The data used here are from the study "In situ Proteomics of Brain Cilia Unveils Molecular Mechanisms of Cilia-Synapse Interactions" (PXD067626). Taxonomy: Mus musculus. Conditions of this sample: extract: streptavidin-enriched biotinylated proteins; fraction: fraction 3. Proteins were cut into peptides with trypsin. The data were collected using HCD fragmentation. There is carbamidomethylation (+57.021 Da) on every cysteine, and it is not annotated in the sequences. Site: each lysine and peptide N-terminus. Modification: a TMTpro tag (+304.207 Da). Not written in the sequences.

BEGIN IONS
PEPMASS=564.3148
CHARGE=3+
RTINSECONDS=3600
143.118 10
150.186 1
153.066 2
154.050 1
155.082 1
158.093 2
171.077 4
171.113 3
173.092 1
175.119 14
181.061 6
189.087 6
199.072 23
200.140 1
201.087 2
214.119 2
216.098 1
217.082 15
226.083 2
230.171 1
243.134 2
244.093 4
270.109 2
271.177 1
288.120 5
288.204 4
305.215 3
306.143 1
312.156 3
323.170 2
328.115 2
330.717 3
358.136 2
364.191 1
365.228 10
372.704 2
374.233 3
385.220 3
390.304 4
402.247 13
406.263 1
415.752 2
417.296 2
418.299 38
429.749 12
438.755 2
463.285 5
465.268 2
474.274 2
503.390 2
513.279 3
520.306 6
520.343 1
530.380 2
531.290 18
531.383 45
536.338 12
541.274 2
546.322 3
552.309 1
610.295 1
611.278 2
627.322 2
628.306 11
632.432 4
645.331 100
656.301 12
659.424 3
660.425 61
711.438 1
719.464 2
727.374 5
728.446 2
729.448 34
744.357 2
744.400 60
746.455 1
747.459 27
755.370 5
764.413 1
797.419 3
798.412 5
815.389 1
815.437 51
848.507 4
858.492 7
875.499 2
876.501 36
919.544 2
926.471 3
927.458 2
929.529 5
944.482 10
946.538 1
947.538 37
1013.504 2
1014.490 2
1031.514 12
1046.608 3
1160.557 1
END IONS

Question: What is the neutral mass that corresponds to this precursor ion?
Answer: A neutral mass of 1689.923 Da follows from (m/z − 1.00728) × 3.

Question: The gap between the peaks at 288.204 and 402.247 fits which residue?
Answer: Gap of 114.043 observed, consistent with residue mass 114.043 for asparagine (N).

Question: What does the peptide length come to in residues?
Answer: It has 12 residues.

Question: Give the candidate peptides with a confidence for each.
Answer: LLESEAVNENLR
Probability correct: 0.99

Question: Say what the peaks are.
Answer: 143.118 (int. AV-CO); 158.093 (y1-NH3+); 171.113 (int. AV); 173.092 (int. EA-CO); 175.119 (y1+); 189.087 (int. ES-CO); 199.072 (int. ES-H2O); 201.087 (int. EA); 214.119 (int. VN); 216.098 (int. NE-CO); 217.082 (int. ES); 226.083 (int. NE-H2O); 243.134 (int. LE); 244.093 (int. NE); 270.109 (int. SEA-H2O); 271.177 (y2-NH3+); 288.120 (int. SEA); 288.204 (y2+); 305.215 (cleaved tag); 323.170 (y5++); 358.136 (int. NEN); 364.191 (y6-NH3++); 372.704 (y6++); 385.220 (y3-NH3+); 390.304 (a1+); 402.247 (y3+); 418.299 (b1+); 503.390 (a2+); 513.279 (y4-H2O+); 531.290 (y4+); 531.383 (b2+); 627.322 (y5-H2O+); 628.306 (y5-NH3+); 632.432 (a3+); 645.331 (y5+); 660.425 (b3+); 719.464 (a4+); 727.374 (y6-NH3+); 729.448 (b4-H2O+); 744.400 (y6+); 747.459 (b4+); 798.412 (y7-NH3+); 815.437 (y7+); 848.507 (a5+); 858.492 (b5-H2O+); 876.501 (b5+); 919.544 (a6+); 926.471 (y8-H2O+); 927.458 (y8-NH3+); 929.529 (b6-H2O+); 944.482 (y8+); 947.538 (b6+); 1013.504 (y9-H2O+); 1014.490 (y9-NH3+); 1031.514 (y9+); 1046.608 (b7+); 1160.557 (y10+)

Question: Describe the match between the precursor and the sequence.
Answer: Calculation gives m/z 564.3147, hence an error of +0.2 ppm.

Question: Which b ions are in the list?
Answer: b1, b2, b3, b4, b5, b6 and b7.

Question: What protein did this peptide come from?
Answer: Kinesin-like protein KIF21A (Kif21a, Q9QXL2), residues 493 to 504.